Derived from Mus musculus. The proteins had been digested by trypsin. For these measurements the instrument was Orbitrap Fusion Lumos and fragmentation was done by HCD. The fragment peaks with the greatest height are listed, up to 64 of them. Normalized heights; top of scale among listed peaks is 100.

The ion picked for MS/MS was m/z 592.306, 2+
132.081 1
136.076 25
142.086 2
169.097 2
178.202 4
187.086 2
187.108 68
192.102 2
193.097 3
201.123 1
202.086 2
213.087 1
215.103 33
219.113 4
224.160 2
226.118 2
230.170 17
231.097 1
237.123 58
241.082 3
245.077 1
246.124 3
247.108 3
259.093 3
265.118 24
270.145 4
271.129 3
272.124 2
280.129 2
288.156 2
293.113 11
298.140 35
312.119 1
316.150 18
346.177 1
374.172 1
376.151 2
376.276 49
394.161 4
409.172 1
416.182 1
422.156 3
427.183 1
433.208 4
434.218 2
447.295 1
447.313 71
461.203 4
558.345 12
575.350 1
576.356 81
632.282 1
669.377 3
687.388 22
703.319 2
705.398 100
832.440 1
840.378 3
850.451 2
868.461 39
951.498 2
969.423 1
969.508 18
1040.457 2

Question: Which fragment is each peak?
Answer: 376.28 y1+ +K(tmt); 447.31 y2+ +A; 576.36 y3+ +E; 705.40 y4+ +E; 868.46 y5+ +Y; 969.51 y6+ +T; 215.10 b2+ +DV; 316.15 b3+ +T; 558.35 y3-H2O+; 687.39 y4-H2O+; 850.45 y5-H2O+; 951.50 y6-H2O+; 298.14 b3-H2O+; 461.20 b4-H2O+; 187.11 a2+; 288.16 a3+; 201.12 internal VT; 231.10 internal EE-CO; 237.12 internal TY-CO; 241.08 internal EE-H2O; 247.11 internal TY-H2O; 259.09 internal EE; 265.12 internal TY; 293.11 internal YE; 376.15 internal TYE-H2O; 394.16 internal TYE; 422.16 internal YEE; 136.08 Y immonium; 230.17 intact tag

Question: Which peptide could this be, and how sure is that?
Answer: DVTYEEAK(tmt) (confidence 99%)